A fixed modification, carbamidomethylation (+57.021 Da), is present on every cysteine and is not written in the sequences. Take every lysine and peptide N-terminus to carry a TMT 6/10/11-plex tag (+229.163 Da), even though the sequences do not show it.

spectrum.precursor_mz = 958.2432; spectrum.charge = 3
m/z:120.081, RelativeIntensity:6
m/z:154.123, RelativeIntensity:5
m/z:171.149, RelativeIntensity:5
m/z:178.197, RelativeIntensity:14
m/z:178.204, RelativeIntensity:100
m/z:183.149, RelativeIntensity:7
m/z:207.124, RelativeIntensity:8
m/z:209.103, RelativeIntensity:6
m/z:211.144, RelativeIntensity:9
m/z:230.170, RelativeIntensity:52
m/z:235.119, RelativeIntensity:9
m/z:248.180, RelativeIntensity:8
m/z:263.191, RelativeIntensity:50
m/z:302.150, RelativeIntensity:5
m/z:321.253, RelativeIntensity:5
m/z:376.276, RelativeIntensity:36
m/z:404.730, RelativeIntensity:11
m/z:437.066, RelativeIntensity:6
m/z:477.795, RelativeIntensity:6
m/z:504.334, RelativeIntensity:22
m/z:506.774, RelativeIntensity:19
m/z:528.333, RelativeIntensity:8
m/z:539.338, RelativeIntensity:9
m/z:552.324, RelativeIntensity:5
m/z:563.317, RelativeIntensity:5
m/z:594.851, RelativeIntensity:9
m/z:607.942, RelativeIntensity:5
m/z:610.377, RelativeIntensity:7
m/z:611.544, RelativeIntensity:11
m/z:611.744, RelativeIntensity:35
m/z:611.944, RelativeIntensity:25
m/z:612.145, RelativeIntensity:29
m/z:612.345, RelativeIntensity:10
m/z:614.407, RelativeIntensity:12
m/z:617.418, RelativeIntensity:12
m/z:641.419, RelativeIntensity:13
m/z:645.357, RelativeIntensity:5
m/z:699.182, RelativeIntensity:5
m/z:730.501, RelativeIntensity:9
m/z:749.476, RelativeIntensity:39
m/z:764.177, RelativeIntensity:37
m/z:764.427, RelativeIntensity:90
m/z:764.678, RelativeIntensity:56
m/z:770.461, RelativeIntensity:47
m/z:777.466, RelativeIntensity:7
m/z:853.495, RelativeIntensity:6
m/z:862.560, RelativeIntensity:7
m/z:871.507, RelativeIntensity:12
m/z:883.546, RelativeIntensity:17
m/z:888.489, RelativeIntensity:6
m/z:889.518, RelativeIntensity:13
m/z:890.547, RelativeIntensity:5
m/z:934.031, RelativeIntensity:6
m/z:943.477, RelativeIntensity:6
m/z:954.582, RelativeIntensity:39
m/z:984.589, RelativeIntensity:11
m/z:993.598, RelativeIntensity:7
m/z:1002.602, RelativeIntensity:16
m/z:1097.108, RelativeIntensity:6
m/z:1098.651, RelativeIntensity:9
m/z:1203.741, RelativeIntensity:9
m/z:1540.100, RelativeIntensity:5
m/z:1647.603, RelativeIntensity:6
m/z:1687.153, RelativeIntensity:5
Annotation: 376.276 is y1 +K | 539.338 is y2 +Y | 749.476 is y4 +PL | 862.560 is y5 +L | 993.598 is y6 +M | 1203.741 is y8 +PI | 528.333 is b3 +ANL | 641.419 is b4 +L | 770.461 is b5 +E | 883.546 is b6 +I | 954.582 is b7 +A | 594.851 is b9^2 +PH | 777.466 is y12-18^2 | 552.324 is int PLPIM | 230.170 is whole tag
Proposed peptide: ANLLEIAPHLSAPLPIMLPLYK
ID confidence: 99%
Elemental formula: C131[13C]8H228N28[15N]2O32S | Precursor mass error: +0.4 ppm | Bond coverage: 12 of 21 | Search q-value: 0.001 | Observed mass: 2871.708 Da | Residues whose order the peaks leave open: A1-L3, P8-H9, L10-L14, P15-I16, P19-L20

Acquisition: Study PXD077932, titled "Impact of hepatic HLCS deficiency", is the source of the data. Source organism: Mus musculus. Proteins were cut into peptides with trypsin. Instrument: Orbitrap Fusion Lumos (fragmentation by HCD).